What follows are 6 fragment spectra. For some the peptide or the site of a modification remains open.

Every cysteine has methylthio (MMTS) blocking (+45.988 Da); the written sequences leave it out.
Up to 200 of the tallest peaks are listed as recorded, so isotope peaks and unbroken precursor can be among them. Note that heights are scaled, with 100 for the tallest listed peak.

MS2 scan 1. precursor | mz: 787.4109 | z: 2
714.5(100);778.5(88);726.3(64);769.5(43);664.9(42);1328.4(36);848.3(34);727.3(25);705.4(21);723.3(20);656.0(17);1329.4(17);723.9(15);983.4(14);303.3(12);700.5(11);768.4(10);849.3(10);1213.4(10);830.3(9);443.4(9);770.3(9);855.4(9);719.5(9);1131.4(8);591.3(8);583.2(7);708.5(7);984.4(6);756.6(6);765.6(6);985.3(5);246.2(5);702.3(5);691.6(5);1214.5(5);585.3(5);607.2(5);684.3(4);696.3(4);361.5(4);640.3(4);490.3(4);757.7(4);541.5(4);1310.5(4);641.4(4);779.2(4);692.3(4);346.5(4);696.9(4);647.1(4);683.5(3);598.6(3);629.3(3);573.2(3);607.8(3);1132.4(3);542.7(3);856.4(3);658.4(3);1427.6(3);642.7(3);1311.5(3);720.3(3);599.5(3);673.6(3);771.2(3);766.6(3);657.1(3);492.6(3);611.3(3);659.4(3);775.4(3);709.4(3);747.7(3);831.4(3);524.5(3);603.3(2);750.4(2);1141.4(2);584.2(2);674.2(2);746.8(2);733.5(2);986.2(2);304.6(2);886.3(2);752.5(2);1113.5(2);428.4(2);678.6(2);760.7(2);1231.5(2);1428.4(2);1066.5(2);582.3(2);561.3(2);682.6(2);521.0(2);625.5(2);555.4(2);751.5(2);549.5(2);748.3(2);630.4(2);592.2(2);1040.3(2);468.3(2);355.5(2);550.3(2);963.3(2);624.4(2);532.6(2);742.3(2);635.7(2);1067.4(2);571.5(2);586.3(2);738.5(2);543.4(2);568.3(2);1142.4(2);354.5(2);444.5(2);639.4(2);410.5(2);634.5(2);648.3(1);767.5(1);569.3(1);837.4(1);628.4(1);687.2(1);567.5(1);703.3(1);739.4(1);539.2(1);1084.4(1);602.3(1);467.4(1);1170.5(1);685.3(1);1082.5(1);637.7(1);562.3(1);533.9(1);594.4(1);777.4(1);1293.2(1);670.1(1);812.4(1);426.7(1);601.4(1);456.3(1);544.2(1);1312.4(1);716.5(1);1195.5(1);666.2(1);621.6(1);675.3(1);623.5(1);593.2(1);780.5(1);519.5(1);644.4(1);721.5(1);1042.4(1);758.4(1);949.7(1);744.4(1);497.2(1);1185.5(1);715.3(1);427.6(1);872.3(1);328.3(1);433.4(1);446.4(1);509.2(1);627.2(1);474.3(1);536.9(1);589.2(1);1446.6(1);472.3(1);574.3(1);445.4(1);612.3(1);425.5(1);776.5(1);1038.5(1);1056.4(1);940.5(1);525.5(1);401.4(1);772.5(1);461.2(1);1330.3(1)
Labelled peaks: y2+ +VK at 246.2, y4+ +ED at 490.3, y5+ +T at 591.3, y6+ +K at 719.5, y7+ +E at 848.3, y10+ +PAD at 1131.4, b6+ at 611.3, b7+ +D at 726.3, b8+ +E at 855.4, b9+ +K at 983.4, b11+ +TE at 1213.4, b12+ +D at 1328.4, b12++ at 664.9, b13+ +V at 1427.6, b13++ at 714.5, y5-H2O+ at 573.2, y6-NH3+ at 702.3, y7-H2O+ at 830.3, y10-H2O+ at 1113.5, b12-H2O+ at 1310.5, b13-H2O++ at 705.4, a6+ at 583.2, prec-H2O++ at 778.5, y5-H2O+ isotope at 574.3, y5+ isotope at 592.2, b6+ isotope at 612.3, y6-NH3+ isotope at 703.3, y6+ isotope at 720.3, b7+ isotope at 727.3, y7+ isotope at 849.3, b8+ isotope at 856.4, b9+ isotope at 984.4, y10+ isotope at 1132.4, b11+ isotope at 1214.5, b12+ isotope at 1329.4, b13+ isotope at 1428.4
Peptide candidates: {"GTKRPADEKTEDVK": 0.99}

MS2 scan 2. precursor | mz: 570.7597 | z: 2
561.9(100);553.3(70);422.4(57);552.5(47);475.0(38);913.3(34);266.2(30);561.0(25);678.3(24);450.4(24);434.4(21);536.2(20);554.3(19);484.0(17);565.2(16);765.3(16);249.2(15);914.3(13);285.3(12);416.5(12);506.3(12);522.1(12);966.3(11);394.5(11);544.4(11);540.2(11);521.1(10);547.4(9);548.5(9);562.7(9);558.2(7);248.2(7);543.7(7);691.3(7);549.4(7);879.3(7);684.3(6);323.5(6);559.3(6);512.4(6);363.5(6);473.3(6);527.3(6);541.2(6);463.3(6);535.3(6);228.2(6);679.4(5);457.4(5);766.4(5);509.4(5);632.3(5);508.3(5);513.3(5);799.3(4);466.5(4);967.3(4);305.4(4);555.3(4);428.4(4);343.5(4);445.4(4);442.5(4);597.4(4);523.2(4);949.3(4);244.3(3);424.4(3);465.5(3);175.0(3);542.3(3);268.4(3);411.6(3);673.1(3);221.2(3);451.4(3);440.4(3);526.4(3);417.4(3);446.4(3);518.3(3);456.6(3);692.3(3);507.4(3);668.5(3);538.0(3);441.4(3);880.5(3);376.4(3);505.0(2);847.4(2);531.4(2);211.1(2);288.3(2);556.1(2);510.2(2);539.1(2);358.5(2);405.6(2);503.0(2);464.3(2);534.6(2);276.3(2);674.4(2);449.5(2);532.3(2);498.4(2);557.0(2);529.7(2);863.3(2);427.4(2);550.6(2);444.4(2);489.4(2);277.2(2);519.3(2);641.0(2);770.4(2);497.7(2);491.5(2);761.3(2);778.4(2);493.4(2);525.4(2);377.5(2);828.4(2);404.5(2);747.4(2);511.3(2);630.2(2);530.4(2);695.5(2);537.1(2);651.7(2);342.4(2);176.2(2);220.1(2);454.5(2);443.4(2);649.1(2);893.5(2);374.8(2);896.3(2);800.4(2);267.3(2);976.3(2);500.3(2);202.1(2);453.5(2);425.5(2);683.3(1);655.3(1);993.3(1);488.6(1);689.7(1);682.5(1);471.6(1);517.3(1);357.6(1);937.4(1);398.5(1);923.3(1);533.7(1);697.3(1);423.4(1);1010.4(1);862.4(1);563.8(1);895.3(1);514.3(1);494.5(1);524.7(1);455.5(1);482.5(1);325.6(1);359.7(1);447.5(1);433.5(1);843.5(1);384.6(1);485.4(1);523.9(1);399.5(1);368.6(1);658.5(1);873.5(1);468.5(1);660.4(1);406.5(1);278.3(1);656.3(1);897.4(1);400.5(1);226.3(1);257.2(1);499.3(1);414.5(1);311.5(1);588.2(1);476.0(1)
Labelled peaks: y5+ at 565.2, y6+ +L at 678.3, y7+ +S at 765.3, y8+ +N at 879.3, y9++ +S at 484.0, b7+ at 691.3, b6-H2O+ at 558.2, b9-H2O+ at 847.4, b10+ or y9+ at 966.3, prec-H2O++ at 561.9, y6+ isotope at 679.4, b7+ isotope at 692.3, y7+ isotope at 766.4, y8+ isotope at 880.5
Peptide candidates: {"SSSNSLDSSTR": 0.99}

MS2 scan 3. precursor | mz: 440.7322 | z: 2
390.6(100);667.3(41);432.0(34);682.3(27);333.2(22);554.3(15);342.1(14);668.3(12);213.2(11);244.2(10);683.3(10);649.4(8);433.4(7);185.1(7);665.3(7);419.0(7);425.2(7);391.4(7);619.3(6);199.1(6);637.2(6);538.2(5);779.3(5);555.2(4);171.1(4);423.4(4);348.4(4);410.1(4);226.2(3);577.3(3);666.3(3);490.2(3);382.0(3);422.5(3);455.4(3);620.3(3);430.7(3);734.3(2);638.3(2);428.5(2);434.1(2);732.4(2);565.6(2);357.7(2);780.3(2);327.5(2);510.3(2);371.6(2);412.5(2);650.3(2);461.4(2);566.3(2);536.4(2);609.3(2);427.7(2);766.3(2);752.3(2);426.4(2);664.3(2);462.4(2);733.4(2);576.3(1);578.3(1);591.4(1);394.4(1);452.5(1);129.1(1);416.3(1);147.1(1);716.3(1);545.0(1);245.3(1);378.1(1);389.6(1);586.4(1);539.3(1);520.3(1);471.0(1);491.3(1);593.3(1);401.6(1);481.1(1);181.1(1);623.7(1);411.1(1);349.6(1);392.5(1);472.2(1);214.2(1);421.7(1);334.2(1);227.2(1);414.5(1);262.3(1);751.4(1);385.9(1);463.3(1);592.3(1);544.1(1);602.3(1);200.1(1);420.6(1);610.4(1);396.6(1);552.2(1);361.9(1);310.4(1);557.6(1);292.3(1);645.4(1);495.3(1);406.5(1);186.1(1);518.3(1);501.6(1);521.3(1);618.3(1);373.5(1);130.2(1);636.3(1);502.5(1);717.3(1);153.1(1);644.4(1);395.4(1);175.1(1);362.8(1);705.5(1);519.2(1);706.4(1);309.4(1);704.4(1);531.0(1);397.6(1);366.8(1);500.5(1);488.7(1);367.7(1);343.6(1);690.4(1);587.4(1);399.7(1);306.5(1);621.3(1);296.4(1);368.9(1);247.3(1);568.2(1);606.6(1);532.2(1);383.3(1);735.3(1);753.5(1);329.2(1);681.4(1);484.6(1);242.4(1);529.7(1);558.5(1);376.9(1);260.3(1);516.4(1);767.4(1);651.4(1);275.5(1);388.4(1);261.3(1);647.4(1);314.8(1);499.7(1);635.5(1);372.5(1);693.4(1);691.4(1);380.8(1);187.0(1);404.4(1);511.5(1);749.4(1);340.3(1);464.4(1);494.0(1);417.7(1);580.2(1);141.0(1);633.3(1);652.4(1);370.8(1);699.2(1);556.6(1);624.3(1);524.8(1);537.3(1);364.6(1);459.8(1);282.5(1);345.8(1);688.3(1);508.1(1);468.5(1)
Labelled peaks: y2+ +PK at 244.2, y4+ +YF at 554.3, y5+ +Q at 682.3, y5++ at 342.1, y6+ +P at 779.3, y6++ at 390.6, b2+ +TP at 199.1, b4+ +QY at 490.2, b5+ +F at 637.2, b6+ +P at 734.3, y2-H2O+ at 226.2, y5-NH3+ at 665.3, b5-H2O+ at 619.3, a2+ at 171.1, prec-H2O++ at 432.0, b4+ isotope at 491.3, y4+ isotope at 555.2, b5+ isotope at 638.3, y5-NH3+ isotope at 666.3, y5+ isotope at 683.3, b6+ isotope at 735.3, y6+ isotope at 780.3
Peptide candidates: {"TPQYFPK": 0.99}

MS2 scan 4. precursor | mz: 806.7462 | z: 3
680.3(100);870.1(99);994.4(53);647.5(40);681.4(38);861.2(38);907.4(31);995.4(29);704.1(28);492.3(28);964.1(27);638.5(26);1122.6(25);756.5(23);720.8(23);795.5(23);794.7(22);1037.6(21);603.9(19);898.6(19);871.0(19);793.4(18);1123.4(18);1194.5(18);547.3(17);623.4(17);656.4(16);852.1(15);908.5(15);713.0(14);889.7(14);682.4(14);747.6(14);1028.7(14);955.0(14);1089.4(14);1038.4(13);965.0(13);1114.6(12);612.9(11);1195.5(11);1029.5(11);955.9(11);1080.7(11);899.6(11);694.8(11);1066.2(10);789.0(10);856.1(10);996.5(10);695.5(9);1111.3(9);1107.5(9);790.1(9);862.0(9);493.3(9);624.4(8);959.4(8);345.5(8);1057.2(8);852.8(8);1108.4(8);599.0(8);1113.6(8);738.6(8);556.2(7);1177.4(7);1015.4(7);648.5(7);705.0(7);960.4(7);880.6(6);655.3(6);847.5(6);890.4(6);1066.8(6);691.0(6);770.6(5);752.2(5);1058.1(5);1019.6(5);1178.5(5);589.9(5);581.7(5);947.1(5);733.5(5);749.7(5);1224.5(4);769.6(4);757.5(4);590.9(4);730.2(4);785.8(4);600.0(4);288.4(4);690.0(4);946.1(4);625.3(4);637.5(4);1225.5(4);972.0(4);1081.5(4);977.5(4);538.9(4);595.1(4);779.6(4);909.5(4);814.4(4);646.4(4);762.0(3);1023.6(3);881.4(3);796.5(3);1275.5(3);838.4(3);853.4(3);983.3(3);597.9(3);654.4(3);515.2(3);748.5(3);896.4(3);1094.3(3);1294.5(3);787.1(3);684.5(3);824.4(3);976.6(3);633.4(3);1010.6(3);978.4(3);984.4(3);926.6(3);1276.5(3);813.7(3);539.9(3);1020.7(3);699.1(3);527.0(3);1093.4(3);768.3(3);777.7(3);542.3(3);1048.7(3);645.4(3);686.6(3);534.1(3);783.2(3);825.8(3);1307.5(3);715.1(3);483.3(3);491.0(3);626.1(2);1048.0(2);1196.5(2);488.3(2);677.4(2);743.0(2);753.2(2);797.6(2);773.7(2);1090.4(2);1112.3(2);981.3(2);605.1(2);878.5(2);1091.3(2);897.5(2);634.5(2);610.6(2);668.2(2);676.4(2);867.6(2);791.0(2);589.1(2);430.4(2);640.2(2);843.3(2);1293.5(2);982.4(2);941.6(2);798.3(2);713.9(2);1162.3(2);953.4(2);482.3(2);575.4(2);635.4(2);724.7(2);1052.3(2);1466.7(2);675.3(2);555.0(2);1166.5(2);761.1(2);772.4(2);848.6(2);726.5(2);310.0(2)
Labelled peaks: y4+ at 492.3, y5+ +M at 623.4, y6+ +G at 680.3, y7+ +L at 793.4, y8+ +N at 907.4, y9+ +S at 994.4, y10+ +I at 1107.5, y11+ +S at 1194.5, b6+ at 768.3, b7+ +Q at 896.4, b8+ +G at 953.4, b10+ +GT at 1111.3, b11+ +I at 1224.5, b11++ at 612.9, b12++ +S at 656.4, b13++ +I at 713.0, b14++ +S at 756.5, b16++ +NL at 870.1, b18++ +GM at 964.1, b19++ +F at 1037.6, b20++ +G at 1066.2, b21++ +I at 1122.6, b11-H2O++ at 603.9, b12-H2O++ at 647.5, b14-H2O++ at 747.6, b16-H2O++ at 861.2, b18-H2O++ at 955.0, b19-H2O++ at 1028.7, b20-H2O++ at 1057.2, b17++ or y17-H2O++ at 898.6, y4+ isotope at 493.3, y5+ isotope at 624.4, y6+ isotope at 681.4, b7+ isotope at 897.5, y8+ isotope at 908.5, y9+ isotope at 995.4, y10+ isotope at 1108.4, b10+ isotope at 1112.3, y11+ isotope at 1195.5, b11+ isotope at 1225.5
Peptide candidates: {"LQPHEYQGGTISISNLGMFGIR": 0.99}

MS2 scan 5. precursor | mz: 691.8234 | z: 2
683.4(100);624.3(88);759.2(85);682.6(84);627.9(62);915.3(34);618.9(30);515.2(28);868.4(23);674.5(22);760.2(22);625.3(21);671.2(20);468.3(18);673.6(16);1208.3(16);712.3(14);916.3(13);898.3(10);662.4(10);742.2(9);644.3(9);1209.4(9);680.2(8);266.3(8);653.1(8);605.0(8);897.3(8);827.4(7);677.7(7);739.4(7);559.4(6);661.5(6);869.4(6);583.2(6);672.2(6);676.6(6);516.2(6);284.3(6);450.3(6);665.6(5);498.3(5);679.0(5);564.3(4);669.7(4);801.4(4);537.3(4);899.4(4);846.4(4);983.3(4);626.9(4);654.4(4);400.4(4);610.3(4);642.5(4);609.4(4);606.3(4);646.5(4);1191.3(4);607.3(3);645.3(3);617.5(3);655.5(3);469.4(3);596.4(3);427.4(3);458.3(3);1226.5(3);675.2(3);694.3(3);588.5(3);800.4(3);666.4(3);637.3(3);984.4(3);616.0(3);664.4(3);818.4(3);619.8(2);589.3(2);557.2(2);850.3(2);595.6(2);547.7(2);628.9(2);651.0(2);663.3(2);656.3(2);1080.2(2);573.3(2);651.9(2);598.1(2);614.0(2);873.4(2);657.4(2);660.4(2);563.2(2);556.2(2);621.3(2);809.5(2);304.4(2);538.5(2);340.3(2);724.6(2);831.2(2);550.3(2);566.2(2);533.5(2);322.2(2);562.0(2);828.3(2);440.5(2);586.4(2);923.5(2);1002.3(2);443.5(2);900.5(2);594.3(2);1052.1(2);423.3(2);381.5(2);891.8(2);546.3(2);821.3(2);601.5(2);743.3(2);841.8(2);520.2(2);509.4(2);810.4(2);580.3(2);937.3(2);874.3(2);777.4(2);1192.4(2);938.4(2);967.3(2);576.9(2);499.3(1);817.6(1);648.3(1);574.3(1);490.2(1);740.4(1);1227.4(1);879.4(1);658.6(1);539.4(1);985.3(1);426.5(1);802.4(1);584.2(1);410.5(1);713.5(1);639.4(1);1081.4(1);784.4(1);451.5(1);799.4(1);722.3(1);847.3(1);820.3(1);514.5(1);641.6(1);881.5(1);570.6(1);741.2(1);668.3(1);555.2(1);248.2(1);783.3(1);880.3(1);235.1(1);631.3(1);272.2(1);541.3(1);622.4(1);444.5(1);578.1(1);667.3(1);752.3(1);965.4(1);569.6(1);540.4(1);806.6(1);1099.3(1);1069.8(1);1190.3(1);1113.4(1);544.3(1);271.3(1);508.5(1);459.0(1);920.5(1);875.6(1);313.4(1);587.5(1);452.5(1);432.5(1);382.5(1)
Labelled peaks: no ion series assigned
Peptide candidates: none found

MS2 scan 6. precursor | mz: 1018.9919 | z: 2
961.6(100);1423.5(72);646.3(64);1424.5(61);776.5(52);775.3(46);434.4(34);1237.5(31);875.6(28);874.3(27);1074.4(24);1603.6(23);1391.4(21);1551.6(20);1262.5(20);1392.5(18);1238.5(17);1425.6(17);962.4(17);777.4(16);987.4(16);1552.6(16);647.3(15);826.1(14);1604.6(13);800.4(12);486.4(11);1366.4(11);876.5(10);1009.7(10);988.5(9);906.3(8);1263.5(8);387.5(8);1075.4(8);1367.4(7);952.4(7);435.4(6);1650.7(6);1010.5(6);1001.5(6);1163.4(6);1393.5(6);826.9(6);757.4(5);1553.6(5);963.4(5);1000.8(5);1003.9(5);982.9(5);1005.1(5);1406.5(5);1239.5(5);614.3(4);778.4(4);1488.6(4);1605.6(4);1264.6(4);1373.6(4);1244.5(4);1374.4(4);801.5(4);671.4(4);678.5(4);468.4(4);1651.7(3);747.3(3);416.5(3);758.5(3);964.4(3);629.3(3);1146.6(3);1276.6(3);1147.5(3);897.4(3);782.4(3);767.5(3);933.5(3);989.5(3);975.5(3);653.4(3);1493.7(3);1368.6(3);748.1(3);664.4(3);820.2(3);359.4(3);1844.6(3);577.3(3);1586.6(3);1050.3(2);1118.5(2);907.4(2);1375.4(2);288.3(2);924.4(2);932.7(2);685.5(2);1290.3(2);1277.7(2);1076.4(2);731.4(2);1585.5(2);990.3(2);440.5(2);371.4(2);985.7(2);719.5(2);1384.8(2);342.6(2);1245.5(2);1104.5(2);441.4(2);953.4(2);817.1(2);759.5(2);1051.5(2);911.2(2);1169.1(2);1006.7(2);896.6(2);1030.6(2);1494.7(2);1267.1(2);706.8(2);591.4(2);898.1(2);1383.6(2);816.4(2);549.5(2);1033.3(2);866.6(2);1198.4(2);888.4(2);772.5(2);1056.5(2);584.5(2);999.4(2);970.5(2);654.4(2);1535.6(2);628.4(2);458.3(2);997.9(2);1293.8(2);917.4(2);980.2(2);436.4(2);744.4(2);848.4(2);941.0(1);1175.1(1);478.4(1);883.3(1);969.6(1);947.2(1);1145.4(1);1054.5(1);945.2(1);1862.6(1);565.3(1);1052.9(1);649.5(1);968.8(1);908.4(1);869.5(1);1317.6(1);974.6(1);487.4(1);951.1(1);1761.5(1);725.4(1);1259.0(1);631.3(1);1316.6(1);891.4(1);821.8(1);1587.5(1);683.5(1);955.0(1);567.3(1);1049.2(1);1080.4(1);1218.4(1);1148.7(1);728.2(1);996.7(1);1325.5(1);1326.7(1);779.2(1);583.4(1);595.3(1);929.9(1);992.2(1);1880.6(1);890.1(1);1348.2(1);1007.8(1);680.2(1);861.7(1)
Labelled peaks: y6+ at 646.3, y7+ +E at 775.3, y8+ +V at 874.3, y9+ +L at 987.4, y10+ +S at 1074.4, y11+ +Y at 1237.5, y12+ +E at 1366.4, y13+ +G at 1423.5, y14+ +K at 1551.6, y14++ at 776.5, y15+ +V at 1650.7, y15++ at 826.1, y16++ +V at 875.6, y18++ +GD at 961.6, b6+ at 614.3, b8+ +GE at 800.4, b10+ +YS at 1050.3, b11+ +L at 1163.4, b12+ +V at 1262.5, b13+ +E at 1391.4, b14+ +P at 1488.6, b15+ +D at 1603.6, y13-NH3+ at 1406.5, b8-H2O+ at 782.4, b12-H2O+ at 1244.5, b13-H2O+ at 1373.6, b15-H2O+ at 1585.5, b15-NH3+ at 1586.6, prec-H2O++ at 1009.7, y6+ isotope at 647.3, b8+ isotope at 801.5, y9+ isotope at 988.5, b10+ isotope at 1051.5, y10+ isotope at 1075.4, y11+ isotope at 1238.5, b12+ isotope at 1263.5, y12+ isotope at 1367.4, b13+ isotope at 1392.5, y13+ isotope at 1424.5, y14+ isotope at 1552.6, b15-NH3+ isotope at 1587.5, b15+ isotope at 1604.6, y15+ isotope at 1651.7
Peptide candidates: {"DGDVVKGEYSLVEPDGTTR": 0.99}

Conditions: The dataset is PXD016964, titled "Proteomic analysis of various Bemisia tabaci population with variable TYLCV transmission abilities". The sample derives from Bemisia tabaci. Conditions of this sample: material: whole adult insects; medium: cotton seedlings. Proteins were subjected to digestion with trypsin. Acquired on LTQ Orbitrap Velos. Fragment masses are of low resolution, good to about 0.5 m/z.